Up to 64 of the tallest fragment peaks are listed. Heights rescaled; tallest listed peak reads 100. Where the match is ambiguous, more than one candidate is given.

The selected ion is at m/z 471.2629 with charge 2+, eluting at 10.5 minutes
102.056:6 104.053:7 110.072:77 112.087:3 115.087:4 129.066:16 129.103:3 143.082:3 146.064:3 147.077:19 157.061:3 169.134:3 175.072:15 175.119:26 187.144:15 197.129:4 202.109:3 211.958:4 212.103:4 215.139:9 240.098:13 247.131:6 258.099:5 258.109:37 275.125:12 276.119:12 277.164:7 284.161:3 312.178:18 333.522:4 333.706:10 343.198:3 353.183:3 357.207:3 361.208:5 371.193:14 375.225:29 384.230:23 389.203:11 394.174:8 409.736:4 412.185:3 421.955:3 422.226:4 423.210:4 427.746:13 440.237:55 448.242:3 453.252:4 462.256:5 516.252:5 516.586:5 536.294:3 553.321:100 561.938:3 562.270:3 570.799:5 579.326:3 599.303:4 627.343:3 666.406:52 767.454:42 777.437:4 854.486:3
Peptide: SSTLIQHR
Reliability: near certain, 99%
Formula: C39H68N14O13
Calculated monoisotopic mass: 940.5090 Da
Observed mass: 940.511 Da
Order not shown by the fragments: none
Peak labels:
102.056 6 none
104.053 7 none
110.072 77 imm(H)
112.087 3 imm(R-NH3)
115.087 4 none
129.066 16 none
129.103 3 none
143.082 3 none
146.064 3 none
147.077 19 a2
157.061 3 b2-H2O
169.134 3 none
175.072 15 b2
175.119 26 y1
187.144 15 int. TL-CO
197.129 4 int. TL-H2O
202.109 3 none
211.958 4 none
212.103 4 none
215.139 9 int. TL
240.098 13 none
247.131 6 none
258.099 5 none
258.109 37 b3-H2O
275.125 12 none
276.119 12 b3
277.164 7 y4++
284.161 3 none
312.178 18 y2
333.522 4 none
333.706 10 y5++
343.198 3 none
353.183 3 none
357.207 3 none
361.208 5 a4
371.193 14 b4-H2O
375.225 29 y6-H2O++
384.230 23 y6++
389.203 11 b4
394.174 8 none
409.736 4 none
412.185 3 none
421.955 3 none
422.226 4 y3-H2O
423.210 4 y3-NH3
427.746 13 y7++
440.237 55 y3
448.242 3 none
453.252 4 none
462.256 5 p-H2O++
516.252 5 none
516.586 5 none
536.294 3 y4-NH3
553.321 100 y4
561.938 3 none
562.270 3 none
570.799 5 none
579.326 3 none
599.303 4 none
627.343 3 none
666.406 52 y5
767.454 42 y6
777.437 4 none
854.486 3 y7

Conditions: Derived from Homo sapiens. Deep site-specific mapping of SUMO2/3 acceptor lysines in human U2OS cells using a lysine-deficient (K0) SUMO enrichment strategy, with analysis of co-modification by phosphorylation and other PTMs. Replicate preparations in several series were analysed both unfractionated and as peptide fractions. Conditions of this sample: strain: U2OS; material: cells; method: Q Exactive HF; fraction: F4. Digestion protease: trypsin. Spectra were acquired by HCD fragmentation.